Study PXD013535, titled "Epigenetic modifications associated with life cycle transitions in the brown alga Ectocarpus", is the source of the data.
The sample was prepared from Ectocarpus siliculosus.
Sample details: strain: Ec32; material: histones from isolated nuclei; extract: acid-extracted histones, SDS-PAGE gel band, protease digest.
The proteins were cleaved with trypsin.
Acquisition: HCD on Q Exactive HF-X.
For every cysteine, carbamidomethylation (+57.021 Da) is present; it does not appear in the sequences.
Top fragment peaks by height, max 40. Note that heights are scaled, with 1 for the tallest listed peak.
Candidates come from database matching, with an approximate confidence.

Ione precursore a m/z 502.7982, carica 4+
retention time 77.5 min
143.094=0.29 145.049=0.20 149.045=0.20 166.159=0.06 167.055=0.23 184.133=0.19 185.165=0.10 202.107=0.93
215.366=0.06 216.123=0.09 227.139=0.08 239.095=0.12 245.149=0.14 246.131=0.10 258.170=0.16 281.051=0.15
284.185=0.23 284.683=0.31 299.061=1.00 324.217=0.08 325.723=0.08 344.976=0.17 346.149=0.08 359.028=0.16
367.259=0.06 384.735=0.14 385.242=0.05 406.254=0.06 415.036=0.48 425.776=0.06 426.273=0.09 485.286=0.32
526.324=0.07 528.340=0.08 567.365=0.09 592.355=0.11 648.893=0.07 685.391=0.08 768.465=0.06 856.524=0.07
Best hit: VIDGLDVLDVIEKAPVGKK [low]
Peaks accounted for:
185.165	a2
526.324	y10-NH3^2
592.355	y11^2
648.893	y12^2
856.524	y8